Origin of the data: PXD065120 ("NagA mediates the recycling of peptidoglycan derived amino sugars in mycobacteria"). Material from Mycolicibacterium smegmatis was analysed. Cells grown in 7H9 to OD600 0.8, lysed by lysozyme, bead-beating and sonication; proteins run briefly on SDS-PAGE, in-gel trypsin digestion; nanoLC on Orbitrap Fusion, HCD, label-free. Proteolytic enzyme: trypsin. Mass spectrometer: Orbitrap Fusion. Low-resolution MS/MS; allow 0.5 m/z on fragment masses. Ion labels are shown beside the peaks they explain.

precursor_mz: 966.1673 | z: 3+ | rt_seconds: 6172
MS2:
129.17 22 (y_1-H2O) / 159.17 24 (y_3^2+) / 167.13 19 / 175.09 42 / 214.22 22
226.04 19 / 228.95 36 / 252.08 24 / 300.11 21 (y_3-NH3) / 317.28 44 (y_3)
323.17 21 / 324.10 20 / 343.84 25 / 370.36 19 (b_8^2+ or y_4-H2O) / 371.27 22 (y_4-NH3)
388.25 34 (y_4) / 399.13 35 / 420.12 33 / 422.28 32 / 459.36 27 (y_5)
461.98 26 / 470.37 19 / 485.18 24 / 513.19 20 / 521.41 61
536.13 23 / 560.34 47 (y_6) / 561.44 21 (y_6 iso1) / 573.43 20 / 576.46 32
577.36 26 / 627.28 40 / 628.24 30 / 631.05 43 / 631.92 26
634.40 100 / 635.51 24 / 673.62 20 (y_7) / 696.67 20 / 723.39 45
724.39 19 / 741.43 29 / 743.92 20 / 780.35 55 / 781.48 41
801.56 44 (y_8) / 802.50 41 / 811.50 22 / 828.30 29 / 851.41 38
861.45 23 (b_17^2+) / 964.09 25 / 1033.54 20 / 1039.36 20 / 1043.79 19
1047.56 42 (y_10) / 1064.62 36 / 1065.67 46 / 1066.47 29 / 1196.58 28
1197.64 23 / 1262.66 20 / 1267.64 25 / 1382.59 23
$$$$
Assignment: AAMGYTGSATIEQLQQAQFVQITAAGLK (confidence 0.90)
Modifications: none | Monoisotopic mass: 2895.4800 Da | Error: +0.0 ppm | Intensity explained: 21% | Bond coverage: 8 of 27 | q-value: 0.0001 | From protein: Inosine-5'-monophosphate dehydrogenase (guaB, I7G4D6) | Location: 518-545 | Order not shown by the fragments: A1-A17, F19-V20, G26-K28